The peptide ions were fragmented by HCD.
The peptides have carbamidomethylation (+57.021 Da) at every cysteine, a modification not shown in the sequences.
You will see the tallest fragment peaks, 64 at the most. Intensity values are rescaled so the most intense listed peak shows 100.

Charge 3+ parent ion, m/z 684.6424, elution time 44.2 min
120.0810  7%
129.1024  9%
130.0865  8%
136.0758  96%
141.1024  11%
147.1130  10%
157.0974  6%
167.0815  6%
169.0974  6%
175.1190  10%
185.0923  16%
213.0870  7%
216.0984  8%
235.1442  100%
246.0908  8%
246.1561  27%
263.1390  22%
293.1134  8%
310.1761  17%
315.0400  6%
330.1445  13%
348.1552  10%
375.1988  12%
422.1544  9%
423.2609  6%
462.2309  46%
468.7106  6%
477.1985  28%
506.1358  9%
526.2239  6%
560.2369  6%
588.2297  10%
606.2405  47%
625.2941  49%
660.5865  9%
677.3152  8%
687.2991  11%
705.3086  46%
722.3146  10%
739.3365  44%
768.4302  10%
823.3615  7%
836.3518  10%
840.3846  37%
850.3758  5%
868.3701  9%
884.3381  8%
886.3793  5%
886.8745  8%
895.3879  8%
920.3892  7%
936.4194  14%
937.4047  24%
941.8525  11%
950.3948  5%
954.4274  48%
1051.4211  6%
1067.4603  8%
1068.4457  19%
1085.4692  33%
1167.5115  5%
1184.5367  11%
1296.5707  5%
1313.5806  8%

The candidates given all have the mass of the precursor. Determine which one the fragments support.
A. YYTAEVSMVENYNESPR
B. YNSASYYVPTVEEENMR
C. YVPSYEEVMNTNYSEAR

The answer is C, YVPSYEEVMNTNYSEAR.

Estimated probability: 99%
Peak assignments: 235.14 a(2)+; 136.08 imm Y; 625.29 y(5)+; 954.43 y(8)+; 606.24 internal PSYEE; 462.23 y(4)+; 705.31 internal PSYEEV; 739.34 b(6)+; 840.38 y(7)+; 1085.47 y(9)+; 477.20 internal PSYE; 246.16 y(2)+; 937.40 y(8)-NH3+; 263.14 b(2)+; 1068.45 y(9)-NH3+; 185.09 internal PS; 936.42 y(8)-H2O+; 330.14 internal PSY-H2O; 375.20 y(3)+; 1184.54 y(10)+; 348.16 internal PSY; 722.31 y(6)-NH3+; 175.12 y(1)+; 868.37 b(7)+; 422.15 internal YEE; 1067.46 y(9)-H2O+; 886.87 y(15)-NH3++; 1313.58 b(11)+; 216.10 internal NT; 293.11 internal YE; 895.39 y(15)++; 246.09 internal MN; 823.36 y(7)-NH3+; 468.71 y(8)-H2O++; 157.10 internal PS-CO; 167.08 internal PS-H2O; 1167.51 y(10)-NH3+; 886.38 y(15)-H2O++